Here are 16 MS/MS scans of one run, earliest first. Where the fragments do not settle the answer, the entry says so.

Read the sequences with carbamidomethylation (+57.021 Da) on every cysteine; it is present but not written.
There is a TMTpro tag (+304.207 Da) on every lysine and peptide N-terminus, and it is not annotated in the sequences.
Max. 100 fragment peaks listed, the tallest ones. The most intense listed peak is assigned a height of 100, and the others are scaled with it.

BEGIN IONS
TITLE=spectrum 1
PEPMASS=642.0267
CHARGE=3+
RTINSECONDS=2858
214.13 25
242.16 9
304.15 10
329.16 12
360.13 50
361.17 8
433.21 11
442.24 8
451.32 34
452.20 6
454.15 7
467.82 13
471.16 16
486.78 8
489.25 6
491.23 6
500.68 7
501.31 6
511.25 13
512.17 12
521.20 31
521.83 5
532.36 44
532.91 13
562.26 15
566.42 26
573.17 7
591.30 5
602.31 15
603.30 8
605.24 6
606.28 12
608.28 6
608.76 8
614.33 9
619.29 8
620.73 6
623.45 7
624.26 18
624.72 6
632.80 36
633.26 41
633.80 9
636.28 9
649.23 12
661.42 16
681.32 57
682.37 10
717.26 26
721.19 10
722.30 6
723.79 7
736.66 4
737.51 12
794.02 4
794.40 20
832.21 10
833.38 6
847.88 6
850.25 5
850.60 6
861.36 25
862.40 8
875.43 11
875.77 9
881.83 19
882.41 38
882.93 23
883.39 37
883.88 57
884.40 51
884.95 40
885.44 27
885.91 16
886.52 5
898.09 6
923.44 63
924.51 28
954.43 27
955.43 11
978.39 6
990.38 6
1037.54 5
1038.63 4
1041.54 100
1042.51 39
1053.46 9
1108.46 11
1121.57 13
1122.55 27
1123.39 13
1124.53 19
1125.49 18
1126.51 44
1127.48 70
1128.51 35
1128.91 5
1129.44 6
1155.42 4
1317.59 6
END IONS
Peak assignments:
y5^2+: 467.82
b7-H2O^2+: 486.78
b2: 491.23
y11^3+: 521.83
y6^2+: 532.36
precursor-H2O^3+: 636.28
b4: 649.23
y10^2+: 717.26
y3: 736.66
b6: 861.36
b6 13C: 862.40
b11^2+: 875.43
b7: 990.38
b10: 1317.59
Sequence: GEGTPDEVVEKR, outside chance, 25%

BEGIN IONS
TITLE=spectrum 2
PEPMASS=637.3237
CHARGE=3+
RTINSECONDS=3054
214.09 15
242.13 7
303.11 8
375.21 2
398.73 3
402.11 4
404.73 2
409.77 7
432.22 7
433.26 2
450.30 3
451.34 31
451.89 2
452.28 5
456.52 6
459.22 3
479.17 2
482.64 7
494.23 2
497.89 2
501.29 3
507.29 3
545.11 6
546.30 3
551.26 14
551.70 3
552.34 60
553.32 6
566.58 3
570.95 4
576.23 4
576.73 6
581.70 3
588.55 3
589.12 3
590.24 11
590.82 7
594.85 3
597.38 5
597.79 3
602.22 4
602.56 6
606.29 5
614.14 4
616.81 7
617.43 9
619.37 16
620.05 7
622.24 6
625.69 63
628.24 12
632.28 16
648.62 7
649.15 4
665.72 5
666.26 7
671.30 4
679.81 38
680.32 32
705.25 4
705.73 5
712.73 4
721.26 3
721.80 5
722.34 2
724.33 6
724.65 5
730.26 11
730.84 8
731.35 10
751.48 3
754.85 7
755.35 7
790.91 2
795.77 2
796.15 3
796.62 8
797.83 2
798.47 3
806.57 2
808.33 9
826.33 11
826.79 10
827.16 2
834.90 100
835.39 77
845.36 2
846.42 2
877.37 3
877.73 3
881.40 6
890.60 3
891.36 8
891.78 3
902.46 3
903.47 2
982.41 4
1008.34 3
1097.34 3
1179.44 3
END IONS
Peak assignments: nothing assigned
Sequence: no reliable match

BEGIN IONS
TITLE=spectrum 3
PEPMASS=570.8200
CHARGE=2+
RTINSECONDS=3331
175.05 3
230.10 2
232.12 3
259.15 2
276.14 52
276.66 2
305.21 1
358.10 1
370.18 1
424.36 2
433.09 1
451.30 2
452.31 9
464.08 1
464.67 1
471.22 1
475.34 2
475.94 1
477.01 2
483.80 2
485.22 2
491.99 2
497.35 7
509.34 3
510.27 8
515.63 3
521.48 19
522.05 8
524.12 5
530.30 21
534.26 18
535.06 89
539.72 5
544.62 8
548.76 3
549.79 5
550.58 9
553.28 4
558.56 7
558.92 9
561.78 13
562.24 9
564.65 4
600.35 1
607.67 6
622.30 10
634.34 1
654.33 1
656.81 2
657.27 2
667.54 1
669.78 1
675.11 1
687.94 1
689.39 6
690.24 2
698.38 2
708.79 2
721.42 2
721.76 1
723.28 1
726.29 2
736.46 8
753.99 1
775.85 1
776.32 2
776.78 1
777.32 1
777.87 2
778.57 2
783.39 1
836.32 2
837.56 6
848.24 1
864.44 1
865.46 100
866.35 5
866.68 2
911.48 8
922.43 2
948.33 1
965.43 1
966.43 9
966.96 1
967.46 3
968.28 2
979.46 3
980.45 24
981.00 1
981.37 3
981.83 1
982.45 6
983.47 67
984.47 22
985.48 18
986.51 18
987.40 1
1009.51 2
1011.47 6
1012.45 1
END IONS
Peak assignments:
y1: 175.05
y2-NH3: 259.15
y2: 276.14
a1: 424.36
b1: 452.31
b2: 509.34
precursor-H2O^2+: 561.78
b3: 622.30
y6: 689.39
y6 13C: 690.24
b4: 736.46
a5: 837.56
b5: 865.46
b5 13C: 866.35
b6: 966.43
Sequence: FGINETR, favoured, 70%

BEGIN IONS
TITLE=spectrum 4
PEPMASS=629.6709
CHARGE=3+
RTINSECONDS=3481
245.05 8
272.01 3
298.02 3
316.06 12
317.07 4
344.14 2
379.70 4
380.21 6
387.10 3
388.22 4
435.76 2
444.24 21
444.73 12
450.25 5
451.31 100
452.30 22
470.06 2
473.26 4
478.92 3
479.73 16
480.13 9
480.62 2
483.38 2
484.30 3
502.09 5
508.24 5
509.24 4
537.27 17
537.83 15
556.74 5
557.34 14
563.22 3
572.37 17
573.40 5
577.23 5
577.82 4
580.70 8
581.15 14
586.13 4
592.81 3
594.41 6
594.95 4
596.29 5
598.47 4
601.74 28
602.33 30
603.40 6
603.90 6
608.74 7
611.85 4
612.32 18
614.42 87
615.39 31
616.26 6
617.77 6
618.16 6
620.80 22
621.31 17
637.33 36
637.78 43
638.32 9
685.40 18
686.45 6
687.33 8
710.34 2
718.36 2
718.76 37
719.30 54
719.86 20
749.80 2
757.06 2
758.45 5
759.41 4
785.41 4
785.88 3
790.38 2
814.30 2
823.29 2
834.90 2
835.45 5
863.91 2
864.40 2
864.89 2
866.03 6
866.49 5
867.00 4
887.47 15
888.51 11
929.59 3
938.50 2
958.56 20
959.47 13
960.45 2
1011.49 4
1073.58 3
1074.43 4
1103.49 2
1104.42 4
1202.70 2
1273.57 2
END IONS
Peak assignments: nothing assigned
Sequence: no reliable match

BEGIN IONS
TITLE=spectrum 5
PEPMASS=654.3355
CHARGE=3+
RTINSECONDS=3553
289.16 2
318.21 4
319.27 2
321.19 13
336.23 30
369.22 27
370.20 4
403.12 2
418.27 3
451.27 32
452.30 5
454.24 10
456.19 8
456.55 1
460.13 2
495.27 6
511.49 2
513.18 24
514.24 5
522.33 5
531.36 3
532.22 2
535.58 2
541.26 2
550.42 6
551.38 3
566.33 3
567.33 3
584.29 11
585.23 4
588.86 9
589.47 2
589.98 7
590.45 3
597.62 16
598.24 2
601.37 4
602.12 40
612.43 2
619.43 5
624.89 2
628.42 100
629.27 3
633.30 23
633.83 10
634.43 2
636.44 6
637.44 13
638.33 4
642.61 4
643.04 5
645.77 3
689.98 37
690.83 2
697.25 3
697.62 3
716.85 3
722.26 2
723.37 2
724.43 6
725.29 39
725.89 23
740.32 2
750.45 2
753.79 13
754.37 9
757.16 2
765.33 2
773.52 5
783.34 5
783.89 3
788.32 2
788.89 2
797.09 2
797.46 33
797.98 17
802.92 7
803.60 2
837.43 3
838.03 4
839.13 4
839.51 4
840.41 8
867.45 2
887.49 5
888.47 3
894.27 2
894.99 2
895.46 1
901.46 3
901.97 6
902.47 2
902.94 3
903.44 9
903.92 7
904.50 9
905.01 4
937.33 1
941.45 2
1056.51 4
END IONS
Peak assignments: nothing assigned
Sequence: not identified

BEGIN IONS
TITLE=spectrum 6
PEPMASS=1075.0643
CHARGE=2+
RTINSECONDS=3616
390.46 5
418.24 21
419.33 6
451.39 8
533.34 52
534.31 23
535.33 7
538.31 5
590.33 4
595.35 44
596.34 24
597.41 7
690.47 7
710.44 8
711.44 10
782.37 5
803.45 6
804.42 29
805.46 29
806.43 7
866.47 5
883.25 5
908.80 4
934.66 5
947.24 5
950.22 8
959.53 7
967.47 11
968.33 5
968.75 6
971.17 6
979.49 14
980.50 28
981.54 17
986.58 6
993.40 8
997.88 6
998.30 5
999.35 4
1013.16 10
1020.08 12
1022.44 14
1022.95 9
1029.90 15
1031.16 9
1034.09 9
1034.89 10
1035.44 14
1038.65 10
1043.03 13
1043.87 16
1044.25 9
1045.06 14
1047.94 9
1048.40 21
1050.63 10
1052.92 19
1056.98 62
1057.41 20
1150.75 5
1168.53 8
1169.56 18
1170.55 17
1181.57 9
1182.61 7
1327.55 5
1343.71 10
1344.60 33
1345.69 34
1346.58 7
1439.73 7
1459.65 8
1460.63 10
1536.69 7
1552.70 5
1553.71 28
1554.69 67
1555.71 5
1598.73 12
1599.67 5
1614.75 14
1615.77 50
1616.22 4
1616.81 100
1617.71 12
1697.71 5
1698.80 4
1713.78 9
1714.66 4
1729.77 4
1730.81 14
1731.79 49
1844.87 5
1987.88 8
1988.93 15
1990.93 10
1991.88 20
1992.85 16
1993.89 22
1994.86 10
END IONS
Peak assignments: nothing assigned
Sequence: unknown

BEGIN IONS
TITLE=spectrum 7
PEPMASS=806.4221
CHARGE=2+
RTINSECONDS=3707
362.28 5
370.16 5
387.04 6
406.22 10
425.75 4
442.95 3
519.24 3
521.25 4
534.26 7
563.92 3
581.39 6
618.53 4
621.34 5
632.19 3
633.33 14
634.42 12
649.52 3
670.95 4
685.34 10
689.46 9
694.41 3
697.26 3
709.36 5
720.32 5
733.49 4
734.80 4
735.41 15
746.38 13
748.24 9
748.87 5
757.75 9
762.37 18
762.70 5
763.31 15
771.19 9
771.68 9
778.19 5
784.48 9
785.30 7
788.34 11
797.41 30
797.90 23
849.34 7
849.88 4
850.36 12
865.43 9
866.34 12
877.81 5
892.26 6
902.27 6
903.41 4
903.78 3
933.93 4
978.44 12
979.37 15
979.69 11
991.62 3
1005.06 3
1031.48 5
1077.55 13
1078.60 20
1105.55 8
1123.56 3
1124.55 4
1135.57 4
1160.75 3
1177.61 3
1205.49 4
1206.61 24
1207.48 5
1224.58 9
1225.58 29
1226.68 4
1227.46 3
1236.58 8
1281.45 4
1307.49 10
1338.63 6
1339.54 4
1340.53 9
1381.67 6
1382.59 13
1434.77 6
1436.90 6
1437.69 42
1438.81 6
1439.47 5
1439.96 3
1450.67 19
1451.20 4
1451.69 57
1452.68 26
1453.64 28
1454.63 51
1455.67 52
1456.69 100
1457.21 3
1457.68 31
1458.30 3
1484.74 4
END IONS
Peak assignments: nothing assigned
Sequence: no reliable match

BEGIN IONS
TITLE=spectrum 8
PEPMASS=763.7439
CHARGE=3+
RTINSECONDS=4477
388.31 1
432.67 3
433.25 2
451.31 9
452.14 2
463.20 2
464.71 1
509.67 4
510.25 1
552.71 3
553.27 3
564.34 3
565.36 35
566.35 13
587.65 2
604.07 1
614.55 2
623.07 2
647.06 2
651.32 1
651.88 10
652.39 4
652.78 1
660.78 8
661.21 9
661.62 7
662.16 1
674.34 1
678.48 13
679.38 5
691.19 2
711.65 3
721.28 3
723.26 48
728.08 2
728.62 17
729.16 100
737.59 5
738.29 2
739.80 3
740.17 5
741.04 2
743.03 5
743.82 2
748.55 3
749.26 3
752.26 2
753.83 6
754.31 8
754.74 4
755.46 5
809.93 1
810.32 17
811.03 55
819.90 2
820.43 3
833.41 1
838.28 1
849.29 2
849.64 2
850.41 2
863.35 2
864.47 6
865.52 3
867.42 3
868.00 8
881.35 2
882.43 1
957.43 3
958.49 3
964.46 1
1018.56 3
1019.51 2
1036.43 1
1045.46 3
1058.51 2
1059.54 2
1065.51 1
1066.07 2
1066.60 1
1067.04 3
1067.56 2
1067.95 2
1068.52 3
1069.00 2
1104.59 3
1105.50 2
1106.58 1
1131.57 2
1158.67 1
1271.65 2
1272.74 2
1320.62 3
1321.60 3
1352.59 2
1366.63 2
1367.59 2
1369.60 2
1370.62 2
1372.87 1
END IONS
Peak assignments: nothing assigned
Sequence: not identified

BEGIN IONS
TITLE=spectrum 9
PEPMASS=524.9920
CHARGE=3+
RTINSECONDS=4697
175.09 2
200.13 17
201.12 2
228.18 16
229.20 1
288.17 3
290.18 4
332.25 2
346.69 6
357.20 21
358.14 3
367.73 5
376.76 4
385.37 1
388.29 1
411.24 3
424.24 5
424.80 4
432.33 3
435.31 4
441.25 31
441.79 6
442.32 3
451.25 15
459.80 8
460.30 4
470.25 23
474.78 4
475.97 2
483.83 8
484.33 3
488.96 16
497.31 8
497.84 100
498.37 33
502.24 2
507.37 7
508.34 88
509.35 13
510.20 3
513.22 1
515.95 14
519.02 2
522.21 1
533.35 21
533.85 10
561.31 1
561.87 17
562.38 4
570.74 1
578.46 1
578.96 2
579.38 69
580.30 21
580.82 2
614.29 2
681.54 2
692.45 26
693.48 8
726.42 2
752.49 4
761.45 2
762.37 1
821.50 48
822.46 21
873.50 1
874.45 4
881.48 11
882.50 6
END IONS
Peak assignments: nothing assigned
Sequence: not identified

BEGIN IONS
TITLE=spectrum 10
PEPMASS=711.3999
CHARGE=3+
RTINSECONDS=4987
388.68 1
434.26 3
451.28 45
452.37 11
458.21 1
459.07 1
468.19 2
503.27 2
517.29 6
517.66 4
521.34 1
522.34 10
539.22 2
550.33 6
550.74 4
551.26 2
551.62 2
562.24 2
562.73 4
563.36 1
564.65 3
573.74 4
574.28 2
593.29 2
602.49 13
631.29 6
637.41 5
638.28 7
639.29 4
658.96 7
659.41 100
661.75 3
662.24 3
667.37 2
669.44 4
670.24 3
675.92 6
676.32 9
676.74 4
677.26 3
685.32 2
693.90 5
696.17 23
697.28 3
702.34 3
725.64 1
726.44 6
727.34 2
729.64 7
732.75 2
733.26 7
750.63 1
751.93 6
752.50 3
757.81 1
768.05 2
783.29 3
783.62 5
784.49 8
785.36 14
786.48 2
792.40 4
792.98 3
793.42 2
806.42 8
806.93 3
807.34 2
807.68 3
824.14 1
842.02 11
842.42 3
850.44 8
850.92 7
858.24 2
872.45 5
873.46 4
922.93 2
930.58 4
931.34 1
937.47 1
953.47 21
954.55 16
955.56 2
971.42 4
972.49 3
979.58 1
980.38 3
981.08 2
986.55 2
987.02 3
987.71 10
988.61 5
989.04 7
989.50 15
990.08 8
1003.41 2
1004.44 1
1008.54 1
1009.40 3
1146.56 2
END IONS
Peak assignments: nothing assigned
Sequence: no peptide assigned

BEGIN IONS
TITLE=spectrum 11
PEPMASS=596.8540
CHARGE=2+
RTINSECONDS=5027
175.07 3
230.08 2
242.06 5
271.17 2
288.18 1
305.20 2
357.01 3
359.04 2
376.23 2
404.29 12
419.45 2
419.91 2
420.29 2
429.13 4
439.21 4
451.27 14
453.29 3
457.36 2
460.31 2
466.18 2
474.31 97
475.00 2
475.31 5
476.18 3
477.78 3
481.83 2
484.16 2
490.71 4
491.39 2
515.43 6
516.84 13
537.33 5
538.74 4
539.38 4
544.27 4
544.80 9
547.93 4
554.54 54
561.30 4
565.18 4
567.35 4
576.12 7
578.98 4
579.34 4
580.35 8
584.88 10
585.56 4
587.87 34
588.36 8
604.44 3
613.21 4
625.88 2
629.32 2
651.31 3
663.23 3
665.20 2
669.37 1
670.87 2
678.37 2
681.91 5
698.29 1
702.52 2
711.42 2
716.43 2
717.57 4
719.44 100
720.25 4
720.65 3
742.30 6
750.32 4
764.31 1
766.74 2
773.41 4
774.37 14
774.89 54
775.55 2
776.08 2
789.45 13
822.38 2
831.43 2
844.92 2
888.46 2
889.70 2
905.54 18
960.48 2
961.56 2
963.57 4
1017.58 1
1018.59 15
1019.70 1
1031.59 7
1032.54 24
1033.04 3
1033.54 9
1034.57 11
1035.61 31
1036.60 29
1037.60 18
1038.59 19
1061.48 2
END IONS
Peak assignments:
y1: 175.07
y2-NH3: 271.17
a1: 376.23
b1: 404.29
y3-NH3: 457.36
y3: 474.31
b2: 491.39
precursor-H2O^2+: 587.87
b3: 604.44
b4: 719.44
b4 13C: 720.25
y6: 789.45
b5: 905.54
b6: 1018.59
b6 13C: 1019.70
Sequence: VSLDWIR, favoured, 80%

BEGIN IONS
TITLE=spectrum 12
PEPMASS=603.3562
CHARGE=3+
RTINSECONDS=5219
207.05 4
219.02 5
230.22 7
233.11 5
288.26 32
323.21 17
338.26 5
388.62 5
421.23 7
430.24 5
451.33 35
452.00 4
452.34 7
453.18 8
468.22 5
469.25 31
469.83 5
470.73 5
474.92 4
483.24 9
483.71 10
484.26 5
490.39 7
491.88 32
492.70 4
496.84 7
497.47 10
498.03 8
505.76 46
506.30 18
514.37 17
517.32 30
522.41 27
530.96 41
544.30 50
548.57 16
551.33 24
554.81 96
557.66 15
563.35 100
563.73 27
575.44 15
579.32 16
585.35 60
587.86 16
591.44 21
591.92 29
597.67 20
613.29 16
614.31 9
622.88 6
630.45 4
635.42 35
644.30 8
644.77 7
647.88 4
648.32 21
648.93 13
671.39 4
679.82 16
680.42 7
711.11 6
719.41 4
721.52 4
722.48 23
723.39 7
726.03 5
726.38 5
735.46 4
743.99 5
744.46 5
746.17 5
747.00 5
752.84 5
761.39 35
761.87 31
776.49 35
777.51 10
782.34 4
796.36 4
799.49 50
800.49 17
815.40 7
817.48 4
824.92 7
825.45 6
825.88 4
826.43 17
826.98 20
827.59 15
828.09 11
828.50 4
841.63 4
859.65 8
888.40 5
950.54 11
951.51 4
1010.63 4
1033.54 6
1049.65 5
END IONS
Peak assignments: nothing assigned
Sequence: no confident match

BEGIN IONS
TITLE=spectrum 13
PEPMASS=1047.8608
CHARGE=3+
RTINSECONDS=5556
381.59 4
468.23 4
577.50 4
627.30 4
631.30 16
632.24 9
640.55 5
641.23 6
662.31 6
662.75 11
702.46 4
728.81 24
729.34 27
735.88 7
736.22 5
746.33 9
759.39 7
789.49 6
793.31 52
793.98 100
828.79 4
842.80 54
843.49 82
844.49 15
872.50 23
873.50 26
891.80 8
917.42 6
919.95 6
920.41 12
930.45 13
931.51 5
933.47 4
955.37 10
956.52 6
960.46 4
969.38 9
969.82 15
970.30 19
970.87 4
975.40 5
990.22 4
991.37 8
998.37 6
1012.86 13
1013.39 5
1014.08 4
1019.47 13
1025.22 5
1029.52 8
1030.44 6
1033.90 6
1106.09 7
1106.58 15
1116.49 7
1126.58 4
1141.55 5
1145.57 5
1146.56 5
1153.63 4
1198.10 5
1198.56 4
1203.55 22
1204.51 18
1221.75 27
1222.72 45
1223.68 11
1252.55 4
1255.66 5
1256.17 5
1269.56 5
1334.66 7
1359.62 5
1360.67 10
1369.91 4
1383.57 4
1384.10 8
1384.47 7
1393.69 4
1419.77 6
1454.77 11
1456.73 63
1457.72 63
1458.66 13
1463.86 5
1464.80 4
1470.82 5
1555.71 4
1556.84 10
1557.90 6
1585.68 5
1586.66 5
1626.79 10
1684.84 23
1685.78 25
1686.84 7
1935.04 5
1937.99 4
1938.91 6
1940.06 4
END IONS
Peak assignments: nothing assigned
Sequence: no peptide assigned

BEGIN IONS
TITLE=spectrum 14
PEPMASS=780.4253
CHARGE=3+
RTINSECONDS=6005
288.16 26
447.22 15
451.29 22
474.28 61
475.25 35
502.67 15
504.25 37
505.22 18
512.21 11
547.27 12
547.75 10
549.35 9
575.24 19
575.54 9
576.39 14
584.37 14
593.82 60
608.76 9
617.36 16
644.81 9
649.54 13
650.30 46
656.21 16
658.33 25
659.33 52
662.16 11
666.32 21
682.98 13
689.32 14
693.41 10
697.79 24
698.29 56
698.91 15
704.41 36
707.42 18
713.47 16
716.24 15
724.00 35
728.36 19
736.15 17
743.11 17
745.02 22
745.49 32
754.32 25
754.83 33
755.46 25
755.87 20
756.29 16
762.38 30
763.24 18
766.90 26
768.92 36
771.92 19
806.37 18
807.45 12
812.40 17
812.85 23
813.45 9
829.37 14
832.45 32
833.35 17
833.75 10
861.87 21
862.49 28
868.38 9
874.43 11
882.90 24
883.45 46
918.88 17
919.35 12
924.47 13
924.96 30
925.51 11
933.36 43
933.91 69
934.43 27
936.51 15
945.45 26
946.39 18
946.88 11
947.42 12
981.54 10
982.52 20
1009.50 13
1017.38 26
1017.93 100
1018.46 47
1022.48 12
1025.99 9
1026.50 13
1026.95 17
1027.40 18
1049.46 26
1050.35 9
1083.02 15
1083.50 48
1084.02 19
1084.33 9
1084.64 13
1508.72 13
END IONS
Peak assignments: nothing assigned
Sequence: no reliable match

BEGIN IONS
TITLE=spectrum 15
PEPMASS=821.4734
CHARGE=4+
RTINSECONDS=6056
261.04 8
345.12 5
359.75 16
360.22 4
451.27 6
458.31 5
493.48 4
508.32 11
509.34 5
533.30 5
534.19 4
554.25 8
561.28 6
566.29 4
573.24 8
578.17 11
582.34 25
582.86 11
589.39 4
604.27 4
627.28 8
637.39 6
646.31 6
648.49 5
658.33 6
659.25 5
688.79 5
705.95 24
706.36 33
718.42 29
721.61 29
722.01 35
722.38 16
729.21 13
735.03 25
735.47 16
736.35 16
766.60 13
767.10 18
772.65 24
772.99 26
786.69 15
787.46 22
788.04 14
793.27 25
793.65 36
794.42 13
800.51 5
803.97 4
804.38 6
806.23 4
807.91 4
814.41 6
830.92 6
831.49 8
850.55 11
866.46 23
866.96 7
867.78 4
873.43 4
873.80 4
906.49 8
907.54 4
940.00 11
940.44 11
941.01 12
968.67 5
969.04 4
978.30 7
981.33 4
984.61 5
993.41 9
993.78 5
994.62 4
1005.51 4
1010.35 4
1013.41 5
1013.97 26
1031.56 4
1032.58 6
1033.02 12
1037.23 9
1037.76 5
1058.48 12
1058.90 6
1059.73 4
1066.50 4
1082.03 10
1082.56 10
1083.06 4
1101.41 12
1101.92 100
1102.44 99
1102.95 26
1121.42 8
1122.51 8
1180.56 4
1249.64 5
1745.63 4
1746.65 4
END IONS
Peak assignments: nothing assigned
Sequence: no confident match

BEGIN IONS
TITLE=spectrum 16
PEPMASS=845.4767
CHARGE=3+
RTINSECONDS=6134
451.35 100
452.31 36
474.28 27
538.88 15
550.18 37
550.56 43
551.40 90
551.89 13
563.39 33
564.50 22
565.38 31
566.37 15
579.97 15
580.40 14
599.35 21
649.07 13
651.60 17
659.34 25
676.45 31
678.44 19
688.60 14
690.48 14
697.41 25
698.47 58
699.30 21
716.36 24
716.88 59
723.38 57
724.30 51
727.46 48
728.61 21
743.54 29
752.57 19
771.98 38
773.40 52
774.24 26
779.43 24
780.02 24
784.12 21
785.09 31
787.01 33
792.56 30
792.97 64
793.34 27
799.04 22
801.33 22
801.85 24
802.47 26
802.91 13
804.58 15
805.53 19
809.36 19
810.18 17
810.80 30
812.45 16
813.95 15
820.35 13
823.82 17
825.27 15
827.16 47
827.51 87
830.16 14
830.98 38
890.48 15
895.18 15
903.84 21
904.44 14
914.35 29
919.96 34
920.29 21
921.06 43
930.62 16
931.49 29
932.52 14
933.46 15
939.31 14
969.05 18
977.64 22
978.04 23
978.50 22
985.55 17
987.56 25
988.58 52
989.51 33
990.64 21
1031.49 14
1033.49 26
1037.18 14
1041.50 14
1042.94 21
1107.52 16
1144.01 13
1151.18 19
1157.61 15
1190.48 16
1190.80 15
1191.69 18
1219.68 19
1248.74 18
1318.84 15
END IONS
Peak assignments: nothing assigned
Sequence: unidentified

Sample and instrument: The sample originates from Streptomyces formicae. Experimental condition: material: whole-cell biomass; medium: SFM agar; time: 5 days growth. Digestion: trypsin. Instrument and fragmentation method: Orbitrap Eclipse, CID. Low-resolution MS/MS; allow 0.5 m/z on fragment masses.